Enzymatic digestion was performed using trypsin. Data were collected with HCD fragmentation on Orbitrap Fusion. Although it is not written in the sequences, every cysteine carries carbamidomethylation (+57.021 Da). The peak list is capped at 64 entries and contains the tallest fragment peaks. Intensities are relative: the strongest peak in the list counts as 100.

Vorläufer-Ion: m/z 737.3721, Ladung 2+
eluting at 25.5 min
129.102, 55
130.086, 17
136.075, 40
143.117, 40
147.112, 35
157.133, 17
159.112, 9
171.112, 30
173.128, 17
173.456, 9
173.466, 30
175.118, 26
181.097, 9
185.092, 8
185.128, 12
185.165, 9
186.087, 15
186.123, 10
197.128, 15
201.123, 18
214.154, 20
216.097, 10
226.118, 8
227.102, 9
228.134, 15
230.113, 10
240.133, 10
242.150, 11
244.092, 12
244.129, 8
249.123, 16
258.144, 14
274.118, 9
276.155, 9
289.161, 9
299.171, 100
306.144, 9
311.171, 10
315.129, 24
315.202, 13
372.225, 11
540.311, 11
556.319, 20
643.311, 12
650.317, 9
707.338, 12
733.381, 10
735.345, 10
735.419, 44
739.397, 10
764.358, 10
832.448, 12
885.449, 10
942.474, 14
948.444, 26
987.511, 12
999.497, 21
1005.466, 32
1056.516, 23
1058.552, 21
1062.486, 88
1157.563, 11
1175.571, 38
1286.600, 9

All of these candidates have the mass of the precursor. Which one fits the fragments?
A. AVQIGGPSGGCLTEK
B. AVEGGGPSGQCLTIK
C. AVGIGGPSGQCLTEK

AVQIGGPSGGCLTEK, option A. Totals of matched b and y ions: 11 for A, 2 for B and 5 for C.

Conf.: very high, 99%
Fragment ions: 299.171 is b3, 1062.486 is y11, 129.102 is y1-H2O, 143.117 is a2, 1175.571 is y12, 147.112 is y1, 1005.466 is y10, 171.112 is b2, 948.444 is y9, 214.154 is QI-CO internal, 130.086 is y1-NH3, 228.134 is VQ internal, 258.144 is y2-H2O, 643.311 is y13-H2O²⁺, 707.338 is y6, 1157.563 is y12-H2O, 242.150 is QI internal, 764.358 is y7, 276.155 is y2, 1286.600 is y13-NH3, 650.317 is y5, 185.092 is PS internal